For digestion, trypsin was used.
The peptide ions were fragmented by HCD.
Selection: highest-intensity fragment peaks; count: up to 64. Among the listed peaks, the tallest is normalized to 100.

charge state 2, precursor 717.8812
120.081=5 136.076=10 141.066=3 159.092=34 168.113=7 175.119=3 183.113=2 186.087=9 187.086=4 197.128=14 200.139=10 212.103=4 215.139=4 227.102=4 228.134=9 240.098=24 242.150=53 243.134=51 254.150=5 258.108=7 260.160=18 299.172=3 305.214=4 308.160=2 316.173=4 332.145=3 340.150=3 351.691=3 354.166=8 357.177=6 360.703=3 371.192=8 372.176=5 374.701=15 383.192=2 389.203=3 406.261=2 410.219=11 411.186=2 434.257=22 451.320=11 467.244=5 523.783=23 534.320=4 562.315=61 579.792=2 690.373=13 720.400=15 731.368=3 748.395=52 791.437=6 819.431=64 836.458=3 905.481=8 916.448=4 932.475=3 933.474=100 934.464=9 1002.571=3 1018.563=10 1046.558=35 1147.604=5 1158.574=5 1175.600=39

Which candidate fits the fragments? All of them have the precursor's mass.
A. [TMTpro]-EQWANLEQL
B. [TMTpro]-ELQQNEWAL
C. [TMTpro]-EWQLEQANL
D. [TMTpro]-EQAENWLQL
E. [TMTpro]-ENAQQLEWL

(A)
Matches among the b and y ions: 9 for A, 2 for B, 2 for C, 4 for D and 1 for E.

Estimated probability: 99%
Explained peaks: 260.160 is y2 +QL | 389.203 is y3 +E | 434.257 is b1 +[TMTpro]-E | 562.315 is b2 +Q | 748.395 is b3 +W | 819.431 is b4 +A | 933.474 is b5 +N | 1046.558 is b6 +L | 1175.600 is b7 +E | 242.150 is y2-H2O | 243.134 is y2-NH3 | 371.192 is y3-H2O | 372.176 is y3-NH3 | 731.368 is b3-NH3 | 916.448 is b5-NH3 | 1158.574 is b7-NH3 | 406.261 is a1 | 534.320 is a2 | 720.400 is a3 | 791.437 is a4 | 905.481 is a5 | 1018.563 is a6 | 1147.604 is a7 | 186.087 is internal AN | 200.139 is internal NL-CO | 228.134 is internal NL | 240.098 is internal EQ-H2O | 258.108 is internal EQ | 299.172 is internal ANL | 357.177 is internal NLE | 159.092 is immonium W | 305.214 is cleaved tag